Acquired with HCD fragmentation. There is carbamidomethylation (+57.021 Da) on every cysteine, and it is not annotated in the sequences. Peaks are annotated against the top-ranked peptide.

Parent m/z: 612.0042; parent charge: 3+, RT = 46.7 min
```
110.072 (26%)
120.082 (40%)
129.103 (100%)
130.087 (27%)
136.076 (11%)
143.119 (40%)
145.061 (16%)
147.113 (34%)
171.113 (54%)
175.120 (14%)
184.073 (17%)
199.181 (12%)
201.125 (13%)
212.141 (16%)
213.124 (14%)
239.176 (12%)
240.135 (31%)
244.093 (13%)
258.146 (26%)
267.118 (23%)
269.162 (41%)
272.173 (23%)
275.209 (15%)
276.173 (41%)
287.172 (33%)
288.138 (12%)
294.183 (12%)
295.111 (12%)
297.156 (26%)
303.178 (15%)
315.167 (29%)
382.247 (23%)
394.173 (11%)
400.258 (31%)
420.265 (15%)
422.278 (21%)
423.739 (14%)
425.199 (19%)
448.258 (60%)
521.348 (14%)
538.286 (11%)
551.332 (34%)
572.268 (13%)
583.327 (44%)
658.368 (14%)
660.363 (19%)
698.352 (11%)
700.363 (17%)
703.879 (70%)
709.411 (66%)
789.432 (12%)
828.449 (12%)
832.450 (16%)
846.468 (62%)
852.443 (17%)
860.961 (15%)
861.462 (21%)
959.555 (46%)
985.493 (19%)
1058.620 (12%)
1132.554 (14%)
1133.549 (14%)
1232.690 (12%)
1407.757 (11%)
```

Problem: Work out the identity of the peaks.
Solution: {"y1 +K": 147.11, "y2 +K": 275.21, "y3 +F": 422.28, "y4 +V": 521.35, "y6 +GM": 709.41, "y7 +H": 846.47, "y7²⁺": 423.74, "y8 +L": 959.56, "y9 +V": 1058.62, "y11 +SS": 1232.69, "y12²⁺ +S": 660.36, "y13²⁺ +S": 703.88, "y16²⁺ +SGI": 832.45, "y17²⁺ +G": 860.96, "b2 +LG": 171.11, "b3 +S": 258.15, "b4 +G": 315.17, "y1-H2O": 129.10, "y1-NH3": 130.09, "y17-NH3²⁺": 852.44, "b3-H2O": 240.14, "b4-H2O": 297.16, "a2": 143.12, "a4": 287.17, "GS internal": 145.06, "IS internal": 201.13, "FK internal": 276.17, "GMV internal": 288.14, "HGMV internal": 425.20, "imm(H)": 110.07, "imm(F)": 120.08, "y17²⁺ M+1": 861.46}

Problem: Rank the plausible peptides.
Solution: LGSGISSSSVLHGMVFKK (confidence 99%)

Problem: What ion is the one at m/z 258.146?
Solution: The ion observed at m/z 258.146 is b3. It represents the first 3 residues (LGS), charge 1+.

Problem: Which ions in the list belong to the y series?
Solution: y1, y2, y3, y4, y6, y7, y8, y9, y11, y12, y13, y16 and y17.

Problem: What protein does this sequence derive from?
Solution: T-complex protein 1 subunit theta (CCT8, P50990), residues 208 to 225.

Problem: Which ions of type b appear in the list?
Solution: b2, b3 and b4.